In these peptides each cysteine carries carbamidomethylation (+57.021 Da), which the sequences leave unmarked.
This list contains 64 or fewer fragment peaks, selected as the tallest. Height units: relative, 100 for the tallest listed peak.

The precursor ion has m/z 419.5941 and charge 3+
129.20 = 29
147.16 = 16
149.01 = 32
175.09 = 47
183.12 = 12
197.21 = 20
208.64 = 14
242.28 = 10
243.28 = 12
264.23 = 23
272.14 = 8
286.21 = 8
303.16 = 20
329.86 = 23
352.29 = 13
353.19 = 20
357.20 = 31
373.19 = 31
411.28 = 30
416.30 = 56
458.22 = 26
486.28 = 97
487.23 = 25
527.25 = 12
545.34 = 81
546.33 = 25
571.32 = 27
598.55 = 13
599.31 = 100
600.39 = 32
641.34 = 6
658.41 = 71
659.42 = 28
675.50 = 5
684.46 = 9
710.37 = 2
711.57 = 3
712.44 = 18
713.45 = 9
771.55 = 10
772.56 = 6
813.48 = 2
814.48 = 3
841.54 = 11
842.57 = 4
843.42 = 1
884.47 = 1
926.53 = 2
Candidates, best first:
- KLRSLNEVLGK | 98%
Modifications: none
Chemical formula: C55H101N17O16
Theoretical neutral mass: 1255.7612 Da
Matched intensity: 33%
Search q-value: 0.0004
Source protein: ATPase family AAA domain-containing 5a (atad5a, E7FE92)
Labelled peaks: {"y1-H2O": 129.20, "y1": 147.16, "y4²⁺": 208.64, "b2": 242.28, "b4²⁺": 243.28, "y5-H2O²⁺": 264.23, "b6²⁺": 357.20, "y4": 416.30, "y5": 545.34, "y5 M+1": 546.33, "b5": 598.55, "y6-H2O": 641.34, "b6": 712.44, "b6 M+1": 713.45, "a7": 813.48, "b7": 841.54, "b7 M+1": 842.57}

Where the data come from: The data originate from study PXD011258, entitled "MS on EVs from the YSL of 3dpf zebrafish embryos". Taxonomy: Danio rerio. Proteins were proteolysed with trypsin. Instrument and fragmentation method: LTQ Orbitrap, HCD. Fragments were measured at unit resolution, so match them within 0.5 m/z.